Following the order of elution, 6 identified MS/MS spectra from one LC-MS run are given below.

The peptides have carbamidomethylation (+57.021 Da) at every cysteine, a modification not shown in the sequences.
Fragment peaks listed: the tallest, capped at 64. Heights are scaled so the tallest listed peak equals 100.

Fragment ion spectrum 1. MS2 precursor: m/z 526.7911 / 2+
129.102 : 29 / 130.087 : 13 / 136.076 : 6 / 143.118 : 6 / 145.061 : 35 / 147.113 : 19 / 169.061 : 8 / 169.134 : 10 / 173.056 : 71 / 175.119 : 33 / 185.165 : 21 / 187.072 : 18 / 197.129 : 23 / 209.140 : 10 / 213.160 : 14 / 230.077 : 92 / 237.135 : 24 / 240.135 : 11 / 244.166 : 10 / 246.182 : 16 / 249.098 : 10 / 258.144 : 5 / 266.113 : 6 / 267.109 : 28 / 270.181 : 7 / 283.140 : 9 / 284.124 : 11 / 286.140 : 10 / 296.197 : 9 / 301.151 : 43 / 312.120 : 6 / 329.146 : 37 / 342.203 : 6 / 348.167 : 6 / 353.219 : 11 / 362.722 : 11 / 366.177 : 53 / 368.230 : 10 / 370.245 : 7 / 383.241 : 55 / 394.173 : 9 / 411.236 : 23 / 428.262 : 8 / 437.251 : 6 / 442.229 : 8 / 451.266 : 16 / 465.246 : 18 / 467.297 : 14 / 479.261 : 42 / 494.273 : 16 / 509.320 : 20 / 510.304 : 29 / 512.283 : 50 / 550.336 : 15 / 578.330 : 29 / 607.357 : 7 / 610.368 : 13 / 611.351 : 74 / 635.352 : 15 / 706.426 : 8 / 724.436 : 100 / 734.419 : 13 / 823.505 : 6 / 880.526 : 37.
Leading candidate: [Carbamyl]-EGVLVEHVK
Reliability: 0.99
Calculated monoisotopic mass: 1051.5662 Da; Taxon: Homo sapiens
Fragment matches: y1-H2O 129.10 | y1-NH3 130.09 | a1 145.06 | y1 147.11 | b1 173.06 | internal-VL-CO 185.17 | internal-HV-CO 209.14 | internal-VL 213.16 | b2 230.08 | internal-HV 237.14 | y2 246.18 | internal-EH-H2O 249.10 | internal-EH 267.11 | internal-GVL 270.18 | a3 301.15 | b3 329.15 | internal-LVE 342.20 | internal-VEH-H2O 348.17 | y6²⁺ 362.72 | internal-VEH 366.18 | y3 383.24 | b4 442.23 | internal-VEHV 465.25 | internal-LVEH 479.26 | y4-H2O 494.27 | y4 512.28 | y5 611.35 | y6-H2O 706.43 | y6 724.44 | y7 823.51 | y8 880.53

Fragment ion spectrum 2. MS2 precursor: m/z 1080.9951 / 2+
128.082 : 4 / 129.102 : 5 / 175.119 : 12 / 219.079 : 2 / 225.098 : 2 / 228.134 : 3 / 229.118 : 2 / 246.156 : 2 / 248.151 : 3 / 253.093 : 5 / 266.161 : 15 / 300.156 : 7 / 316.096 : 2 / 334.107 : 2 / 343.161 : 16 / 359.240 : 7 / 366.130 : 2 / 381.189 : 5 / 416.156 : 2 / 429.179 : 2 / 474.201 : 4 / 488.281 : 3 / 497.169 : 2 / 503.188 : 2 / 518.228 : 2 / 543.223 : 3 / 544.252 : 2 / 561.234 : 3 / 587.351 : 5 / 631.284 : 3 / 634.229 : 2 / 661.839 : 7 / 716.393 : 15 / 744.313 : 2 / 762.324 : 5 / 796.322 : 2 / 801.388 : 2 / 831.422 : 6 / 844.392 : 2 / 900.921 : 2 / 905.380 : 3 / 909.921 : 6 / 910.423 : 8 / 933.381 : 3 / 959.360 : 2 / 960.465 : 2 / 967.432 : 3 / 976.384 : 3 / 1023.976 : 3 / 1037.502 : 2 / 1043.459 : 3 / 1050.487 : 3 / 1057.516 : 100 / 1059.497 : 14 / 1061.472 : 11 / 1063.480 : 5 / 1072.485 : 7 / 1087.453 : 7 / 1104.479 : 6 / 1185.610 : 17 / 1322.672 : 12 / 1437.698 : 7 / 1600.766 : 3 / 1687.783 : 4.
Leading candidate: [Carbamyl]-ALDMSYDHKPEDEVELAR
Reliability: 0.99
Calculated monoisotopic mass: 2159.9793 Da; Taxon: Homo sapiens
Fragment matches: y1 175.12 | internal-MS 219.08 | internal-DH-CO 225.10 | b2 228.13 | internal-LD 229.12 | y2 246.16 | internal-DH 253.09 | internal-HK 266.16 | internal-DMS-H2O 316.10 | internal-DMS 334.11 | b3 343.16 | y3 359.24 | internal-SYD 366.13 | internal-DHK 381.19 | internal-YDH 416.16 | b4 474.20 | y4 488.28 | internal-DMSY 497.17 | internal-SYDH 503.19 | b5-H2O 543.22 | internal-YDHK 544.25 | b5 561.23 | y5 587.35 | y11²⁺ 661.84 | y6 716.39 | y7 831.42 | y14²⁺ 844.39 | y15-H2O²⁺ 900.92 | y15²⁺ 909.92 | y15²⁺+i 910.42 | y8 960.47 | y16²⁺ 967.43 | b8 976.38 | y17²⁺ 1023.98 | y9 1057.52 | prec-NH3²⁺ 1072.49 | b9-NH3 1087.45 | b9 1104.48 | y10 1185.61 | y11 1322.67 | y12 1437.70 | y13 1600.77 | y14 1687.78

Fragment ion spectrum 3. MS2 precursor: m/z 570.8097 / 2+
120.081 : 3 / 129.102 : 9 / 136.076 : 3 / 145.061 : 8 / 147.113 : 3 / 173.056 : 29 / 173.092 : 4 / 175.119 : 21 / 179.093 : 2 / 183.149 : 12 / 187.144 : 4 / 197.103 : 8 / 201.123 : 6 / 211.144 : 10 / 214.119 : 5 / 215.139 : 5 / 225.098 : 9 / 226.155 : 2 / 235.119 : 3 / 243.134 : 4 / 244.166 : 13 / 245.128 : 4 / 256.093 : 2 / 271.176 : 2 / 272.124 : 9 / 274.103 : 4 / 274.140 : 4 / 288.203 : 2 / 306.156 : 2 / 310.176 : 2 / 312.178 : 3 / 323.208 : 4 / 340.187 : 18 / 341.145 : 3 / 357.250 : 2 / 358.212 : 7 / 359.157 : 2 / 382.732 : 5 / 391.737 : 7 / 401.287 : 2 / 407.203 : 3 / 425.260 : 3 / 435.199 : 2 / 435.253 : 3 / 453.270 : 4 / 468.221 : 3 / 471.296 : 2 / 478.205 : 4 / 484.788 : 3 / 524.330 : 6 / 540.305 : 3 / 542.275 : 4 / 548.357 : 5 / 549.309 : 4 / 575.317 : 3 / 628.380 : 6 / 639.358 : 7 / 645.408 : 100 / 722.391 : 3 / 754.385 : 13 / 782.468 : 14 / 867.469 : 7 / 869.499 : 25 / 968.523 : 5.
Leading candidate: [Carbamyl]-EVSHPFLIR
Reliability: 0.99
Calculated monoisotopic mass: 1139.6087 Da
Fragment matches: imm. F 120.08 | a1 145.06 | b1 173.06 | y1 175.12 | internal-SH-CO 197.10 | internal-SH 225.10 | internal-HP 235.12 | internal-PF 245.13 | y2-NH3 271.18 | b2 272.12 | y2 288.20 | y5²⁺ 323.21 | b3-H2O 341.15 | internal-PFL 358.21 | b3 359.16 | y6²⁺ 391.74 | y3 401.29 | y7²⁺ 435.25 | internal-PFLI 471.30 | b4-H2O 478.21 | y8²⁺ 484.79 | y4 548.36 | y5-NH3 628.38 | y5 645.41 | y6 782.47 | y7 869.50

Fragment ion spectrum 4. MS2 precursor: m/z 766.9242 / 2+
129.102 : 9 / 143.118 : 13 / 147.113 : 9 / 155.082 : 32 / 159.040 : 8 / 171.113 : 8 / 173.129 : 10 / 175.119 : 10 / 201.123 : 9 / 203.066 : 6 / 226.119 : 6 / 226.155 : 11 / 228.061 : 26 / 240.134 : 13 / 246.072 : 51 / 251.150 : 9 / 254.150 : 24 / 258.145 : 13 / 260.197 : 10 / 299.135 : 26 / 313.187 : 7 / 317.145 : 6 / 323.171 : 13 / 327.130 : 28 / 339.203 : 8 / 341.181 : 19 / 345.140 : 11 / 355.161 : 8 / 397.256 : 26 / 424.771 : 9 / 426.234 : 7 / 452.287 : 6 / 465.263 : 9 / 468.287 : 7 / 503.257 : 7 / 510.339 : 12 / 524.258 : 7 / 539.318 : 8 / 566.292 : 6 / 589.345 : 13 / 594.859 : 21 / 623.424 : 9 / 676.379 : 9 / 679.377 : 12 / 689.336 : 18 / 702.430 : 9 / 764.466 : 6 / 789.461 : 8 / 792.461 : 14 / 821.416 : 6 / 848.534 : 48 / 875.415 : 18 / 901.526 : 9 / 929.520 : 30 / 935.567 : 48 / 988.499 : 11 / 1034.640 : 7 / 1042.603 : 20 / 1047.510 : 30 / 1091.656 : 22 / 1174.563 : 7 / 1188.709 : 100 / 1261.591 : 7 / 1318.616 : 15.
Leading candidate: [Carbamyl]-DSVPGVSPQLLHIK
Reliability: 0.99
Calculated monoisotopic mass: 1531.8358 Da; Taxon: Homo sapiens
Fragment matches: y1-H2O 129.10 | y1 147.11 | internal-PG 155.08 | b1 159.04 | internal-PQ 226.12 | b2-H2O 228.06 | b2 246.07 | internal-LH 251.15 | internal-VPG 254.15 | y2 260.20 | a3 317.15 | b3-H2O 327.13 | internal-PQL 339.20 | internal-SVPG 341.18 | b3 345.14 | y3 397.26 | y7²⁺ 424.77 | internal-SPQL 426.23 | internal-PQLL 452.29 | y8²⁺ 468.29 | y4 510.34 | internal-PGVSPQ 566.29 | internal-PQLLH 589.35 | y11²⁺ 594.86 | y5 623.42 | internal-PQLLHI 702.43 | y7 848.53 | y8 935.57 | y9 1034.64 | y10 1091.66 | y11 1188.71
Likely also present: LTGSGELWWQAER, charge 2, m/z 766.88; its peaks: y1 175.12 | y4 503.26 | y5 689.34 | y6 875.42 | y7 988.50 | y9 1174.56 | y10 1261.59 | y11 1318.62

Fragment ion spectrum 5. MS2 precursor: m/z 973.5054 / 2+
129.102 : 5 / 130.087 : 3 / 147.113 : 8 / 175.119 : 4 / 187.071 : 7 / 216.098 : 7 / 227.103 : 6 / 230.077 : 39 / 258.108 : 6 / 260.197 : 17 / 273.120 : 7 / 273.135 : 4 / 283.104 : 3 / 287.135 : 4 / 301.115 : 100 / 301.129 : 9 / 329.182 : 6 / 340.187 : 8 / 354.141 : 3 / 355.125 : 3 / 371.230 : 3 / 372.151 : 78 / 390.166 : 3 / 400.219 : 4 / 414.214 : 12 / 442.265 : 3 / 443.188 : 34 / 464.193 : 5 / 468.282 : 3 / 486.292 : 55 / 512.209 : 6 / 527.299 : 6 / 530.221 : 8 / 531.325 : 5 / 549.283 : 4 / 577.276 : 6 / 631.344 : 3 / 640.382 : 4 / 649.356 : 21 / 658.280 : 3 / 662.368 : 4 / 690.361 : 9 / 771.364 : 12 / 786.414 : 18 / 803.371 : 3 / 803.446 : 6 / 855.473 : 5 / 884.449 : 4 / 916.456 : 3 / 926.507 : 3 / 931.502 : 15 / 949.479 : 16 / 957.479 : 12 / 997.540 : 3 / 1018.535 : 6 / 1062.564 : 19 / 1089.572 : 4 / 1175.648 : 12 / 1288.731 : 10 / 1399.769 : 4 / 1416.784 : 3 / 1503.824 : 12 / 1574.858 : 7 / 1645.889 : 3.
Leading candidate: [Carbamyl]-GEAAASQLILYHYPELK
Reliability: 0.99
Calculated monoisotopic mass: 1944.9945 Da; Taxon: Homo sapiens
Fragment matches: y1-H2O 129.10 | y1-NH3 130.09 | y1 147.11 | internal-SQ 216.10 | internal-PE 227.10 | b2 230.08 | y2 260.20 | a3 273.12 | internal-YH-CO 273.14 | b3-H2O 283.10 | internal-ASQ 287.14 | b3 301.12 | internal-YH 301.13 | internal-SQL 329.18 | internal-PEL 340.19 | b4-H2O 354.14 | y3-H2O 371.23 | b4 372.15 | internal-YPE 390.17 | internal-ASQL 400.22 | internal-LYH 414.21 | internal-SQLI 442.27 | b5 443.19 | internal-YHY 464.19 | y4-H2O 468.28 | y4 486.29 | b6-H2O 512.21 | internal-ILYH 527.30 | b6 530.22 | internal-LYHY 577.28 | y5-H2O 631.34 | y5 649.36 | b7 658.28 | b8 771.36 | y6 786.41 | b9 884.45 | y7 949.48 | b10 997.54 | y8 1062.56 | y9 1175.65 | y10 1288.73 | y11-NH3 1399.77 | y11 1416.78 | y12 1503.82 | y13 1574.86 | y14 1645.89

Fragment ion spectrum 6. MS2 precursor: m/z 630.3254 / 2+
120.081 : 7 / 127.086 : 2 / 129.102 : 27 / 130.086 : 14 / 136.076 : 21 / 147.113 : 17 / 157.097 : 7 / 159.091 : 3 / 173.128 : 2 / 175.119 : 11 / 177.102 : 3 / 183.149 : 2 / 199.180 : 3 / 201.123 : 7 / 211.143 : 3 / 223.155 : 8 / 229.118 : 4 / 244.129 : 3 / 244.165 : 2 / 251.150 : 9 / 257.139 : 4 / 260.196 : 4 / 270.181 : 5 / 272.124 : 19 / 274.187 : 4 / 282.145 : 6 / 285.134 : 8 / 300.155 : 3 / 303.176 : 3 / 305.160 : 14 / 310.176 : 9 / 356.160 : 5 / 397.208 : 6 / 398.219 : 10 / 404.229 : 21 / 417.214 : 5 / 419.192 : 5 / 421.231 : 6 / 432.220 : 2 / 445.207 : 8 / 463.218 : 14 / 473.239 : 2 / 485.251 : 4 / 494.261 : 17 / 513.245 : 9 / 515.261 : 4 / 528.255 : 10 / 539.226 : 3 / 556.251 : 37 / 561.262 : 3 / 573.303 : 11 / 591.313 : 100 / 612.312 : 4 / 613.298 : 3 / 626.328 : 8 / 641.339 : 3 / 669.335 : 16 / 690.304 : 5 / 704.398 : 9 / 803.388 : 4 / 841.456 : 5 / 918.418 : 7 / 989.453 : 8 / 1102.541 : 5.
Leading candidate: [Carbamyl]-DLFHIPPSYK
Reliability: 0.99
Calculated monoisotopic mass: 1258.6346 Da; Taxon: Homo sapiens
Fragment matches: imm. F 120.08 | y1-H2O 129.10 | y1-NH3 130.09 | imm. Y 136.08 | y1 147.11 | internal-IP-CO 183.15 | internal-IP 211.14 | internal-HI-CO 223.16 | a2 244.13 | internal-HI 251.15 | internal-FH-CO 257.14 | b2 272.12 | internal-PPS 282.15 | internal-FH 285.13 | y2 310.18 | y3 397.21 | internal-LFH 398.22 | b3 419.19 | y7²⁺ 421.23 | b7²⁺ 432.22 | internal-PPSY 445.21 | y4 494.26 | a4 528.26 | b4 556.25 | y5-H2O 573.30 | y5 591.31 | a5 641.34 | b5 669.34 | y6 704.40 | y7 841.46

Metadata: The sample was prepared from Homo sapiens. Sample conditions: clinical group: histologically normal; time: adult; material: CD4+ T cells; extract: basic reversed-phase peptide fractionation; method: basic reversed-phase fractionation, LTQ Orbitrap Elite; fraction: 22. Protease for the digest: trypsin. Fragmentation method: HCD.